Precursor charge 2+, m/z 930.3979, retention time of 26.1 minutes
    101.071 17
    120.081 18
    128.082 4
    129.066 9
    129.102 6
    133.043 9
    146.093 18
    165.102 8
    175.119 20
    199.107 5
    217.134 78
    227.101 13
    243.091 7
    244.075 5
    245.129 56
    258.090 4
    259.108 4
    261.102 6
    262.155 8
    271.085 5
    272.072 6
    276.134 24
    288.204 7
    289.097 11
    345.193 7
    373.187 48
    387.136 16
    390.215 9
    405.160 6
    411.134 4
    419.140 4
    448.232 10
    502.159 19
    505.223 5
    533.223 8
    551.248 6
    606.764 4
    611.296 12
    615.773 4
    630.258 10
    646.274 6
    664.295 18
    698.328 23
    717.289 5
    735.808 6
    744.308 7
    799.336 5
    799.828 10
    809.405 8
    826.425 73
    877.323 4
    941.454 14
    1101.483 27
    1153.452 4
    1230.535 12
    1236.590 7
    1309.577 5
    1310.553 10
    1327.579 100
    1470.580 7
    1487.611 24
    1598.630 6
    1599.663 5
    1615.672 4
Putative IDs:
  PFQC(cam)PEC(cam)DKSYC(cam)IR [almost certain]
Calculated monoisotopic mass: 1858.7801 Da
Error: +0.6 ppm
Explained intensity: 86%
Backbone bonds with an ion: 12 of 13
Order not fixed by the main ion series: P1-F2
Annotated peaks: 175.12 y1 +R | 288.20 y2 +I | 448.23 y3 +C(cam) | 611.30 y4 +Y | 698.33 y5 +S | 826.43 y6 +K | 941.45 y7 +D | 1101.48 y8 +C(cam) | 551.25 y8++ | 1230.54 y9 +E | 615.77 y9++ | 1327.58 y10 +P | 664.30 y10++ | 1487.61 y11 +C(cam) | 744.31 y11++ | 1615.67 y12 +Q | 245.13 b2 +PF | 373.19 b3 +Q | 533.22 b4 +C(cam) | 809.41 y6-NH3 | 606.76 y9-H2O++ | 1309.58 y10-H2O | 1310.55 y10-NH3 | 1470.58 y11-NH3 | 1598.63 y12-NH3 | 799.34 y12-H2O++ | 799.83 y12-NH3++ | 217.13 a2 | 345.19 a3 | 505.22 a4 | 199.11 internal PE-CO | 227.10 internal PE | 258.09 internal C(cam)P | 261.10 internal QC(cam)-CO | 276.13 internal FQ | 289.10 internal QC(cam) | 387.14 internal C(cam)PE | 411.13 internal SYC(cam) | 502.16 internal PEC(cam)D | 630.26 internal PEC(cam)DK | 717.29 internal PEC(cam)DKS | 101.07 imm. Q | 120.08 imm. F | 133.04 imm. C(cam)

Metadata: Conditions of this sample: run type: standard. Method used for fragmentation: HCD. No biological sample was used; the peptides were synthesised.